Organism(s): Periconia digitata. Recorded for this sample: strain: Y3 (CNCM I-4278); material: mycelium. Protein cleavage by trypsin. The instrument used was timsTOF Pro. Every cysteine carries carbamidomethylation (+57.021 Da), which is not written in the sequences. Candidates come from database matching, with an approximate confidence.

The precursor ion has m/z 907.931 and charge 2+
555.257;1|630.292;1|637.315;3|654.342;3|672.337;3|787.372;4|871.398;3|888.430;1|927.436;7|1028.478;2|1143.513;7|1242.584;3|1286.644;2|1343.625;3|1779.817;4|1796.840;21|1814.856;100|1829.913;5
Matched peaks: y8 = 927.44 | y9 = 1028.48 | y10 = 1143.51 | y11 = 1242.58 | y12 = 1343.63 | b7 = 787.37 | b8 = 888.43 | b6-18 = 654.34 | b8-17 = 871.40 | prec = 1814.86
Peptide call: QLETTVDTPQAEEEPK
Assignment confidence: strong, 90%
Other candidates: nothing close
Elemental formula: C76H123N19O32
Intensity explained: 77%
Bonds covered: 5 of 15
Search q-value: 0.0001